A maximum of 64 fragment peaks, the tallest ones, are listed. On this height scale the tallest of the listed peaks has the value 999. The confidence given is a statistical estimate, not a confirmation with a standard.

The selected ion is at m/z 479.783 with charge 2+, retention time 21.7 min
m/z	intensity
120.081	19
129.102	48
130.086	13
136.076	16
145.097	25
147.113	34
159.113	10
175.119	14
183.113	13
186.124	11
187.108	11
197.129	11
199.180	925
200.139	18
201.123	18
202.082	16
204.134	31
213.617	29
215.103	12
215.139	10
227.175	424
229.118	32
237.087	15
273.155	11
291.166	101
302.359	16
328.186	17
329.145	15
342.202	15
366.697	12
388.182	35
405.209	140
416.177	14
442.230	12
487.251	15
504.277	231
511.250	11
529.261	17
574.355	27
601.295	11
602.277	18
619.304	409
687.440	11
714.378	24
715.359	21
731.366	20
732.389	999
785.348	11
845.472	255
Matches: {"ILIDVNSGK": "near certain"}
Elemental formula: C42H75N11O14 | Calculated monoisotopic mass: 957.5495 Da | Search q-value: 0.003 | Cleavage: one end was not made by the enzyme | Residues whose order the peaks leave open: none
Identified fragments: 732.389 y7, 199.180 a2, 227.175 b2, 619.304 y6, 845.472 y8, 504.277 y5, 405.209 y4, 291.166 y3, 129.102 y1-H2O, 388.182 y4-NH3, 147.113 y1, 229.118 internal-ID, 204.134 y2, 714.378 y7-H2O, 715.359 y7-NH3, 602.277 y6-NH3, 201.123 internal-ID-CO, 328.186 internal-IDV, 202.082 internal-NS, 342.202 internal-LID, 487.251 y5-NH3, 329.145 internal-DVN, 416.177 internal-DVNS, 130.086 y1-NH3, 442.230 internal-IDVN, 215.103 internal-DV, 366.697 y7 2+, 601.295 y6-H2O, 273.155 y3-H2O, 186.124 y2-H2O, 187.108 y2-NH3

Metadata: The sample originates from Legionella pneumophila. The peptides result from digestion with trypsin. Precursors were fragmented using HCD; instrument: Q Exactive.